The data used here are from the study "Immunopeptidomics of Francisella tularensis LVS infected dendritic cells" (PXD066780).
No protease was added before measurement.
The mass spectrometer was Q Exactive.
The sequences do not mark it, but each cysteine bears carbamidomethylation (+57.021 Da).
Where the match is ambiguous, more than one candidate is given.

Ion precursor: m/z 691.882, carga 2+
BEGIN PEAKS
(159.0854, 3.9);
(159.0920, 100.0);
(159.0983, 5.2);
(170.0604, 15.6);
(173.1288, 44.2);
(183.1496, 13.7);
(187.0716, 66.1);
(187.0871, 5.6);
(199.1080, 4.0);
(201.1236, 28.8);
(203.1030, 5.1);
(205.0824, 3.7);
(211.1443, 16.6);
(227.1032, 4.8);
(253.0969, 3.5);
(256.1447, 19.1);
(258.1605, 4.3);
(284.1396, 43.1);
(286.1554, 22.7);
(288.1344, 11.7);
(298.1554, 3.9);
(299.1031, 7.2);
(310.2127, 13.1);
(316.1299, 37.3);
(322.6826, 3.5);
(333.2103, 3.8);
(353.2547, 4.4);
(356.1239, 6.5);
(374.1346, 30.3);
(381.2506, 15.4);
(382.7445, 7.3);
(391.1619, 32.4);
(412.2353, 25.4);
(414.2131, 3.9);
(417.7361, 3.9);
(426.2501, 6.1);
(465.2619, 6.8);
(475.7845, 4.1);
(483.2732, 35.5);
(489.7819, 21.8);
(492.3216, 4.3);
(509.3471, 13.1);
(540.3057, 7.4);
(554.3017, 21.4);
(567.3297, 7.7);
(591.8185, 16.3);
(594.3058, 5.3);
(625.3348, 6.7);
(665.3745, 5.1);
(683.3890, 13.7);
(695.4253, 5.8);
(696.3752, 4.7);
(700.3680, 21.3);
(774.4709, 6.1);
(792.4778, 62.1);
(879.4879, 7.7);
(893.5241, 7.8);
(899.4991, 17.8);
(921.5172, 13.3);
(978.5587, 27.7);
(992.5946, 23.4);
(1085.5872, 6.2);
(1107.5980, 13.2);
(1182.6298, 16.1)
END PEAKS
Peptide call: VTPWKAPIVWEG
Assignment confidence: 90%
Close rivals: none found
PTMs: none
Bond coverage: 7 of 11
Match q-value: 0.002
Protein: N-acetyllactosaminide alpha-1,3-galactosyltransferase (Ggta1, P23336)
Protein's organism: Mus musculus
Order not fixed by the main ion series: V1-T2, K5-A6, P7-I8, E11-G12
Peak labels:
159.0920 W immonium
173.1288 a2
187.0716 y2-18
201.1236 b2
205.0824 y2
310.2127 int(PIV)
381.2506 int(APIV)
391.1619 y3
412.2353 int(PWK)
483.2732 int(PWKA)
591.8185 y10^2
625.3348 int(PIVWE)
665.3745 b6-18
683.3890 b6
700.3680 y6
893.5241 b8
899.4991 y8
992.5946 b9
1085.5872 y9
1182.6298 y10